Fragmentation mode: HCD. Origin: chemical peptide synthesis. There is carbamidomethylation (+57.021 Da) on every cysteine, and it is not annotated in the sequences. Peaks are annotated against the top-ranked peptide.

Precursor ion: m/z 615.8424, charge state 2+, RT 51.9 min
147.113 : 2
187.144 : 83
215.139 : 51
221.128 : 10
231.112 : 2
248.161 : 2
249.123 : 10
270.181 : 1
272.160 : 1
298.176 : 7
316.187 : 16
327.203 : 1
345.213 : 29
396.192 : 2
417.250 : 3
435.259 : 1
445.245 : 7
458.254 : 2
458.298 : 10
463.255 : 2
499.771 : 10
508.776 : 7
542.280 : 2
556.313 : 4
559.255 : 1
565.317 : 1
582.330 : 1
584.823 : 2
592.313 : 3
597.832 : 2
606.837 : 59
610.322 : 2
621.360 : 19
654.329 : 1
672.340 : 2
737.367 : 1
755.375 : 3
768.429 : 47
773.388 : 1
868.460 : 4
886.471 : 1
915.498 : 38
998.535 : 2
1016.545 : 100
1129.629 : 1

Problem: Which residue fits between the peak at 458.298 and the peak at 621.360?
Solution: Subtraction gives 163.062, which matches the residue mass of tyrosine (Y) (163.063).

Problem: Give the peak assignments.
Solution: y1 +K = 147.11 | y2 +T = 248.16 | y3 +P = 345.21 | y4 +L = 458.30 | y5 +Y = 621.36 | y6 +F = 768.43 | y7 +F = 915.50 | y7^2 = 458.25 | y8 +T = 1016.55 | y8^2 = 508.78 | y9 +L = 1129.63 | y9^2 = 565.32 | b2 +TL = 215.14 | b3 +T = 316.19 | b4 +F = 463.26 | b5 +F = 610.32 | b6 +Y = 773.39 | b7 +L = 886.47 | y3-H2O = 327.20 | y8-H2O = 998.54 | y8-H2O^2 = 499.77 | y9-H2O^2 = 556.31 | b3-H2O = 298.18 | b4-H2O = 445.25 | b5-H2O = 592.31 | b6-H2O = 755.38 | b7-H2O = 868.46 | a2 = 187.14 | a4 = 435.26 | a5 = 582.33 | prec-H2O^2 = 606.84 | internal TF-CO = 221.13 | internal TF-H2O = 231.11 | internal TF = 249.12 | internal TFF = 396.19 | internal TFFY = 559.26

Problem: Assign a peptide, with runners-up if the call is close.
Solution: TLTFFYLPTK
Estimated probability: 99%

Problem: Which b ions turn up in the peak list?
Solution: b2, b3, b4, b5, b6 and b7.

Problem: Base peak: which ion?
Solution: The m/z 1016.545 peak is y8, meaning the last 8 residues (TFFYLPTK), charge 1+.

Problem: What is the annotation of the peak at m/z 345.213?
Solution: At m/z 345.213 the ion is y3, which denotes the last 3 residues (PTK), charge 1+.

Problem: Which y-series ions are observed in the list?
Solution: y1, y2, y3, y4, y5, y6, y7, y8 and y9.